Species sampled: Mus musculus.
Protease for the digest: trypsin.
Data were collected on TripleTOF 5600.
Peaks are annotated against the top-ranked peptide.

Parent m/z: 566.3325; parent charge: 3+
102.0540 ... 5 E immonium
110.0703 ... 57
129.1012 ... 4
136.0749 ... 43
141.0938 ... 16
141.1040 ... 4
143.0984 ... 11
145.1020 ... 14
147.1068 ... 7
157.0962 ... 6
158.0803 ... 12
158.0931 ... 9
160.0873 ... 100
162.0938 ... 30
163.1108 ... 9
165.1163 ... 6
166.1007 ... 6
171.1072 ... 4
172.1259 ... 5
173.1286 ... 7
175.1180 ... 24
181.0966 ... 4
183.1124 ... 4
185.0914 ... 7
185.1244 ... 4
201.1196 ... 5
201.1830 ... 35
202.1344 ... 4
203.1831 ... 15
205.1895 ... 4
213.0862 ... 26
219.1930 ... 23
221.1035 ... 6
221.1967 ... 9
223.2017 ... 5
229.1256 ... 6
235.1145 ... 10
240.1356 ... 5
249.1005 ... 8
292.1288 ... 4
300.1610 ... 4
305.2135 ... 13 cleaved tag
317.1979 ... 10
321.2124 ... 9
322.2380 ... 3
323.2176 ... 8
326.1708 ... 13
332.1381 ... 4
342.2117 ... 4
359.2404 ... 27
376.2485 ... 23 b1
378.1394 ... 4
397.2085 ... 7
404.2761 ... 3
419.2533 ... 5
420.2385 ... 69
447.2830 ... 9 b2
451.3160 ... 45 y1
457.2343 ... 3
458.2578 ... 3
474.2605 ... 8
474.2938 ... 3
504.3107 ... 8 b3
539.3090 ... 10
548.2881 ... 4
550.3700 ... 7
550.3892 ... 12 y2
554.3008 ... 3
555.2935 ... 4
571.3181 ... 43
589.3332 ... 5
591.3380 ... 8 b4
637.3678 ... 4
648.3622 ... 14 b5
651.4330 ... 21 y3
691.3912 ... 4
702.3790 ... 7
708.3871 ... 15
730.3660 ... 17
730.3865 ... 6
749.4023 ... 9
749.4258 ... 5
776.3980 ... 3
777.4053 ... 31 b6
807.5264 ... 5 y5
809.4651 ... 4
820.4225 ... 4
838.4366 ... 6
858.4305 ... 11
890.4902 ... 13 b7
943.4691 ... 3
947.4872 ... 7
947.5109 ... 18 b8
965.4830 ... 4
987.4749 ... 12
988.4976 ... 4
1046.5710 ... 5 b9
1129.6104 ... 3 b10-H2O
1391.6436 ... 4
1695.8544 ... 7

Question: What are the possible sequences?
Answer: [iTRAQ8plex]-AAGSGELGVTVK[iTRAQ8plex] [90%]

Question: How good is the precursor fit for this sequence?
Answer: The deviation from the calculated m/z of 566.3400 is -13.2 ppm.

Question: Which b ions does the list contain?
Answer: b1, b2, b3, b4, b5, b6, b7, b8 and b9.

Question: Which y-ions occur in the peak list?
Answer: y1, y2, y3 and y5.